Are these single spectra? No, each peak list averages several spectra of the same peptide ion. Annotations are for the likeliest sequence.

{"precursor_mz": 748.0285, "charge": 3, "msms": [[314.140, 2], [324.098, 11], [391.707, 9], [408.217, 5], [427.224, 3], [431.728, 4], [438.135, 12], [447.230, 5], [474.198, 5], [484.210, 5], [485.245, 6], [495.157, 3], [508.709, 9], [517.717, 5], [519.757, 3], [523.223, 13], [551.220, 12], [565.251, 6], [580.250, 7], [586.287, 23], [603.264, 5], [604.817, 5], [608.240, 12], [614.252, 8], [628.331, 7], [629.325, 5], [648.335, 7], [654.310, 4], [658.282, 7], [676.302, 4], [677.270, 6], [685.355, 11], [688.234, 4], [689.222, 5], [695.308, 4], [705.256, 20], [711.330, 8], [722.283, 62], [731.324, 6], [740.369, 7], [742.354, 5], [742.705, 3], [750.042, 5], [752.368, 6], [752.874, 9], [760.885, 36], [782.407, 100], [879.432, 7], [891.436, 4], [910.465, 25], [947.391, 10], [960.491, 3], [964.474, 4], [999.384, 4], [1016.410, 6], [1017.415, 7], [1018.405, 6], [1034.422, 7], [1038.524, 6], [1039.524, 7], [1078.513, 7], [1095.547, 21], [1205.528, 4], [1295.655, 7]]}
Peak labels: y6 = 782.407; b6 = 722.283; y13²⁺ = 760.885; y7 = 910.465; y4 = 586.287; y9 = 1095.547; b6-NH3 = 705.256; a4 = 523.223; b5 = 608.240; b3 = 438.135; b4 = 551.220; y5 = 685.355; b2 = 324.098; b8 = 947.391; y13-NH3²⁺ M+1 = 752.874; y6²⁺ = 391.707; b9 = 1034.422; a5 = 580.250; y11²⁺ = 648.335; b9-H2O M+1 = 1017.415; y8 M+1 = 1039.524; y9-NH3 = 1078.513; y11 = 1295.655; y8 = 1038.524; y3 = 485.245; y13-NH3²⁺ = 752.368; b9-H2O = 1016.410; b9-H2O M+2 = 1018.405; y10²⁺ = 604.817; internal LGQQ = 427.224; internal GQQ = 314.140
Likeliest peptide: YC(+57.02)NIGNPQSLGQQPVTYFR (almost certain)
Elemental formula: C99H148N28O30S; Order not shown by the fragments: Y1-C2, P7-Q8, Y17-R19

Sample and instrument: Derived from Zea mays. The technique used to fragment the peptides was CID.